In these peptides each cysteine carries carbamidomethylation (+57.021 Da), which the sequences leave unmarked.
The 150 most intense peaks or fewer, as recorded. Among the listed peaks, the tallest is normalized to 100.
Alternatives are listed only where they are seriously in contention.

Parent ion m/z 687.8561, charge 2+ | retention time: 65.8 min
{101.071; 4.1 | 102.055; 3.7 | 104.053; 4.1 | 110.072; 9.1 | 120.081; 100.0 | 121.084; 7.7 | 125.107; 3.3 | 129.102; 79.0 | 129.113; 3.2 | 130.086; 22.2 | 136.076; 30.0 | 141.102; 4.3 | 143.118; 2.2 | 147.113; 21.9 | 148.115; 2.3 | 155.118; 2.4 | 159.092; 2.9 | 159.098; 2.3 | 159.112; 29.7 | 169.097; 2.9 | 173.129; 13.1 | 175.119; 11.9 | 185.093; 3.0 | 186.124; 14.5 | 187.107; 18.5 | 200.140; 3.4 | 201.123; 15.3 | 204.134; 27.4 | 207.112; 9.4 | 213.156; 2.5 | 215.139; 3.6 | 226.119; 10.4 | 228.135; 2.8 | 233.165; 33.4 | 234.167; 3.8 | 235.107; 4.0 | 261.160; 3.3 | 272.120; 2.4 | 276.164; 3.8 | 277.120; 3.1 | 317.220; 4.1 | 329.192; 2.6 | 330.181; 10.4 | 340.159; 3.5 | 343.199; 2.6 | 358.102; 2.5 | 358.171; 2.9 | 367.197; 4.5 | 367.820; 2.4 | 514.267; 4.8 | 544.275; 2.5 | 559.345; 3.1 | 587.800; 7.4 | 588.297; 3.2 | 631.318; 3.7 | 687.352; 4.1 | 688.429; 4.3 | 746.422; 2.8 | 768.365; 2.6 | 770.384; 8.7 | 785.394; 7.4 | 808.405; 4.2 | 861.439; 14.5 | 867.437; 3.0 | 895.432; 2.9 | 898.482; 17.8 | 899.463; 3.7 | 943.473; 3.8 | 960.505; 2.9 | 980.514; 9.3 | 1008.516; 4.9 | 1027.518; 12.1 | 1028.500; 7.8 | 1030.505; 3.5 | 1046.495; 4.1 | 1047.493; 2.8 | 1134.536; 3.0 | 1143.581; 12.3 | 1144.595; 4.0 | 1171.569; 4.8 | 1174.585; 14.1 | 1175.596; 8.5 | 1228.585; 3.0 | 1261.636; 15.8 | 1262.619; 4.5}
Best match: LSFEIRDFYGK
Probability correct: 0.99
Other candidates: none
PTMs: none
Molecular formula: C65H95N15O18
Calculated mass: 1373.6980 Da
Precursor error: -0.2 ppm
Explained intensity: 69%
Bonds covered: 10 of 10
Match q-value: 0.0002
Protein: Alpha-2-macroglobulin (SAMN04488557_0061, A0A1I7MTJ3)
Location: 1032-1042
Observed mass: 1373.698 Da
Residues whose order the peaks leave open: none
Peak identities: 102.055 imm(E), 120.081 imm(F), 121.084 imm(F) isotope, 129.102 y1-H2O, 129.113 imm(R), 130.086 y1-NH3, 136.076 imm(Y), 147.113 y1, 148.115 y1 isotope, 173.129 a2, 186.124 y2-H2O, 187.107 y2-NH3, 201.123 b2, 204.134 y2, 207.112 internal SF-CO, 235.107 internal SF, 277.120 internal FE, 330.181 b3-H2O, 367.197 y3, 514.267 y4, 587.800 y9²⁺, 588.297 y9²⁺ isotope, 631.318 y10²⁺, 746.422 b6, 768.365 y6-NH3, 785.394 y6, 861.439 b7, 898.482 y7, 980.514 a8, 1008.516 b8, 1027.518 y8, 1143.581 a9, 1171.569 b9, 1174.585 y9, 1175.596 y9 isotope, 1228.585 b10, 1261.636 y10

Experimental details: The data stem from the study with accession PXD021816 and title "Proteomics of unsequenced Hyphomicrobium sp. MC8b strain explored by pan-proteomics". The sample comes from Hyphomicrobium sp. MC8b. Experimental condition: strain: MC8b; material: cells; medium: mineral minimal medium; time: exponential phase; genome: PRJEB40967. Peptides were produced with trypsin as the protease. Analysis was carried out on Q Exactive HF.